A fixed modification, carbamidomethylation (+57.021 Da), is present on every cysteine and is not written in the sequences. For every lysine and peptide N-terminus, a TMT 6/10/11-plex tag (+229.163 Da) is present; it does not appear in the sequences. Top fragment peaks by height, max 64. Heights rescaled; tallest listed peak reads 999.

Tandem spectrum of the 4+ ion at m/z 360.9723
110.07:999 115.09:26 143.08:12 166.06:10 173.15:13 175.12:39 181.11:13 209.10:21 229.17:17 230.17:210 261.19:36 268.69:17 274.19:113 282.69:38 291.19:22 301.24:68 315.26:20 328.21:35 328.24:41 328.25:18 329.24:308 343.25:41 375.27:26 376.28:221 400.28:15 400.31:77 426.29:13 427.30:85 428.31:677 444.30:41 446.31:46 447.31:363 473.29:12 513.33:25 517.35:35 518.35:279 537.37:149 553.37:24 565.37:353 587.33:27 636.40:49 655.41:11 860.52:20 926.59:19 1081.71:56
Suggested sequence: LTHNKDVR
Confidence in the match: 99%
Formula: C57[13C]8H111N17[15N]2O17; Calculated monoisotopic mass: 1439.8614 Da; Error: -0.9 ppm; Bond coverage: 5 of 7; Protein's organism: Homo sapiens; Measured neutral mass: 1439.860 Da; Order not shown by the fragments: N4-D6
Peak annotations: H immonium at 110.07, y1 at 175.12, intact tag at 230.17, y2 at 274.19, a1 at 315.26, b1 at 343.25, b2-H2O at 426.29, b2 at 444.30, a3 at 553.37, internal NKD at 587.33, y5 at 860.52

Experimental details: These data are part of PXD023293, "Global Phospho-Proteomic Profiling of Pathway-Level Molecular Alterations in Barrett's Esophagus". The sample material stems from Homo sapiens. Protease: trypsin. Spectrometer: Q Exactive HF-X. Processing: isotope clusters collapsed and converted to charge 1; other peaks left as measured.